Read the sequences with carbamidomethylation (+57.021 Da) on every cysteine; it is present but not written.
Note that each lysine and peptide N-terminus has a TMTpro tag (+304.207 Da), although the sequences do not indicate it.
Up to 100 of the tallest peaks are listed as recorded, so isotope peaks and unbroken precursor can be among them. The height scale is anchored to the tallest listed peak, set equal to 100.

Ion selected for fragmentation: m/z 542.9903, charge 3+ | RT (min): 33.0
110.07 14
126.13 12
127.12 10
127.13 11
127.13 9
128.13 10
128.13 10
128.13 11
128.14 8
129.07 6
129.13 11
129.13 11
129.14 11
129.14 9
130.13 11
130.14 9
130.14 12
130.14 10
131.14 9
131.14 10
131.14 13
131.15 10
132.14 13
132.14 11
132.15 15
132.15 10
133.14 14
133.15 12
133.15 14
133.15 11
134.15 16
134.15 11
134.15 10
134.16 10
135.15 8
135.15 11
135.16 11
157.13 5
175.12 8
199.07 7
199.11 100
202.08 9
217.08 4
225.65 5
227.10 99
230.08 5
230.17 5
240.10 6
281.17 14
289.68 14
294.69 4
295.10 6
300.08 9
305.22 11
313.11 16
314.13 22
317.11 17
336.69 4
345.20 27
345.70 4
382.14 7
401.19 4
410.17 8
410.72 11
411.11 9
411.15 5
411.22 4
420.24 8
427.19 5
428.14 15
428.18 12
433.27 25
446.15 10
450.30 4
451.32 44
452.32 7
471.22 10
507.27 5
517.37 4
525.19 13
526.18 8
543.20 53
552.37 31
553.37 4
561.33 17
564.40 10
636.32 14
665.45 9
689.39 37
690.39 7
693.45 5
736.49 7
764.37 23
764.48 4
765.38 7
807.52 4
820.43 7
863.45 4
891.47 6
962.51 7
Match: QQQMAALTK
Estimated confidence: very high, 99%
Modified residues: only the fixed ones; Molecular formula: C58[13C]14H125N15[15N]4O20S; Monoisotopic mass: 1625.9420 Da; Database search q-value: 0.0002; Observed mass: 1625.949 Da; Order not fixed by the main ion series: none
Peak annotations:
126.13: reporter
127.12: reporter
127.13: reporter
127.13: reporter
128.13: reporter
128.13: reporter
128.13: reporter
128.14: reporter
129.13: reporter
129.13: reporter
129.14: reporter
129.14: reporter
130.13: reporter
130.14: reporter
130.14: reporter
130.14: reporter
131.14: reporter
131.14: reporter
131.14: reporter
131.15: reporter
132.14: reporter
132.14: reporter
132.15: reporter
132.15: reporter
133.14: reporter
133.15: reporter
133.15: reporter
133.15: reporter
134.15: reporter
134.15: reporter
134.15: reporter
134.16: reporter
135.15: reporter
135.15: reporter
135.16: reporter
305.22: whole tag
433.27: b1+
451.32: y1+
452.32: y1+ M+1
552.37: y2+
553.37: y2+ M+1
561.33: b2+
665.45: y3+
689.39: b3+
690.39: b3+ M+1
736.49: y4+
807.52: y5+
820.43: b4+
891.47: b5+
962.51: b6+

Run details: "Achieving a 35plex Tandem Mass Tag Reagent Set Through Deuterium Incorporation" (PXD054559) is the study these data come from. Organism of origin: Homo sapiens. Sample details: material: cells. Proteolysis: trypsin. Peptides were fragmented with HCD.